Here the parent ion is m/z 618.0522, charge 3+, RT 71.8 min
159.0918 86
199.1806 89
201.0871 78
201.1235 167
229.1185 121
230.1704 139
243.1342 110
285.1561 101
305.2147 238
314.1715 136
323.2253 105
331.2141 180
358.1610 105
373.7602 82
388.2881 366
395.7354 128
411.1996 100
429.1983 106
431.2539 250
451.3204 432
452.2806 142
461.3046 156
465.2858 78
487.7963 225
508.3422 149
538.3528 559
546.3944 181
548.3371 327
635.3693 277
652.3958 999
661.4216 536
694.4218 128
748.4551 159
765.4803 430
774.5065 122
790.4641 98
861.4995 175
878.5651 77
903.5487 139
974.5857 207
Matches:
1. LK(+304.21)DLEALLNSK(+304.21) 0.99
Formula: C71[13C]14H148N16[15N]4O24
Intensity explained: 74%
From protein: Prelamin-A/C (Lmna, P48678)
Protein's organism: Mus musculus
Neutral mass: 1851.135 Da
Annotation: 451.3204 = y1 +K(+304.21); 538.3528 = y2 +S; 652.3958 = y3 +N; 765.4803 = y4 +L; 878.5651 = y5 +L; 546.3944 = b2 +LK(+304.21); 661.4216 = b3 +D; 331.2141 = b3(2+); 774.5065 = b4 +L; 903.5487 = b5 +E; 452.2806 = b5(2+); 974.5857 = b6 +A; 487.7963 = b6(2+); 635.3693 = y3-17; 748.4551 = y4-17; 201.0871 = int(EA); 201.1235 = int(DL-28); 229.1185 = int(DL); 243.1342 = int(LE); 314.1715 = int(LEA); 358.1610 = int(DLE); 429.1983 = int(DLEA); 548.3371 = int(K(+304.21)D); 790.4641 = int(K(+304.21)DLE); 305.2147 = whole tag

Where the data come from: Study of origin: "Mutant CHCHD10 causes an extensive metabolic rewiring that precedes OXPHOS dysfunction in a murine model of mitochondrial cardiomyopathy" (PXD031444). Sampled organism(s): Mus musculus. Conditions of this sample: material: heart. For digestion, trypsin was used. The instrument was Orbitrap Fusion Lumos, and the fragmentation method was HCD.